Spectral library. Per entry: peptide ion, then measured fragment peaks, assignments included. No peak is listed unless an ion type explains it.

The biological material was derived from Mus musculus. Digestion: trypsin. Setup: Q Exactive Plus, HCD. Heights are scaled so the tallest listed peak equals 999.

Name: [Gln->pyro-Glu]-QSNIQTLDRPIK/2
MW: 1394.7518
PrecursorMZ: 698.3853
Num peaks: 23
101.071 245 imm. Q
129.102 377 y1-H2O
130.086 210 y1-NH3
147.113 347 y1
199.071 134 b2
215.139 89 internal-TL
295.103 251 b3-H2O
313.114 885 b3
357.249 124 y3
398.203 856 a4
426.198 463 b4
477.278 159 y8-NH3^2
486.265 100 internal-TLDR
513.351 366 y4
542.327 108 y9^2
628.378 242 y5
689.864 109 precursor-NH3^2
741.459 380 y6
842.507 999 y7
952.560 179 y8-H2O
953.546 290 y8-NH3
970.566 658 y8
1039.508 140 b9
Certainty: confident

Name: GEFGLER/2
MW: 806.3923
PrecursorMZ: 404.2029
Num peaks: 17
84.045 49 imm. E-H2O
86.097 999 imm. L/I
102.055 69 imm. E
120.081 739 imm. F
158.092 23 y1-NH3
159.076 253 a2
175.118 153 y1
187.071 117 b2
304.160 45 y2
306.144 76 a3
311.172 24 y5^2
334.139 56 b3
417.246 42 y3
457.245 60 y4-NH3
474.265 255 y4
603.330 38 y5-H2O
621.333 171 y5
Certainty: confident